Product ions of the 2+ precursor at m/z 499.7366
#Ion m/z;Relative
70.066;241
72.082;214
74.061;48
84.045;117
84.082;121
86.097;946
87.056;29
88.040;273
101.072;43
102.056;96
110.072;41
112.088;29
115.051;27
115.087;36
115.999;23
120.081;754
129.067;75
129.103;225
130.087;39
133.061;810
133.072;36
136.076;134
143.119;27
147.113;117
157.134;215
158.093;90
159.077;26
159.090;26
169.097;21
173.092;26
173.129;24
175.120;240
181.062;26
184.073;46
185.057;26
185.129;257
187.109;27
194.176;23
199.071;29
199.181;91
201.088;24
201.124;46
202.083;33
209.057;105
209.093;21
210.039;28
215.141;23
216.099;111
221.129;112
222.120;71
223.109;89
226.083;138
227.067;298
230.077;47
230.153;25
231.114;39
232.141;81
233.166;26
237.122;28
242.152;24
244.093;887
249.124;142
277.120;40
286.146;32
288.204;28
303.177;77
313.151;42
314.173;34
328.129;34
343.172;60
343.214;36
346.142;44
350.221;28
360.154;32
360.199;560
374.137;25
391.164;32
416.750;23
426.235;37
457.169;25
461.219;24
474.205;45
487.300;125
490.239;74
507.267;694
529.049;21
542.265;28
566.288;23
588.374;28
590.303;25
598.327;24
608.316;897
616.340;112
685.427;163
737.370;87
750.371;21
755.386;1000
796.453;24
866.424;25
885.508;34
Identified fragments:
175.120  y1
232.141  y2
303.177  y3
360.199  y4
507.267  y5
608.316  y6
755.386  y7
244.093  b2
391.164  b3
158.093  y1-NH3
343.172  y4-NH3
490.239  y5-NH3
590.303  y6-H2O
737.370  y7-H2O
866.424  y8-NH3
226.083  b2-H2O
227.067  b2-NH3
374.137  b3-NH3
88.040  a1
216.099  a2
129.067  internal-GA
221.129  internal-FT-CO
231.114  internal-FT-H2O
249.124  internal-FT
74.061  immonium T
84.045  immonium Q-NH3
101.072  immonium Q
112.088  immonium R-NH3
120.081  immonium F
Matches: {"DQFTFGAGR": "99%"}
Mods: none | Formula: C44H63N13O14 | Precursor error: -3.1 ppm | Explained intensity: 55% | Bonds covered: 7 of 8 | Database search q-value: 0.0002 | Protein match: Cytochrome P450 (SMACR_00598, A0A8S8ZMZ3) | Position in protein: 412-420 | Species: Sordaria macrospora | Precursor neutral mass: 997.459 Da

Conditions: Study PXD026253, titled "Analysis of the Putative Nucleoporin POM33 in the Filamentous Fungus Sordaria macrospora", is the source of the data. Organism of origin: Sordaria macrospora. Sample conditions: material: mycelium; medium: biomalt maize medium (BMM), liquid; time: 3 days growth; extract: anti-TagRFP-T pulldown, in-gel tryptic digest. Digestion protease: trypsin. Note that the instrument was Q Exactive HF. The peak lists were processed by MaxQuant, which moves fragments of known charge to their 1+ m/z.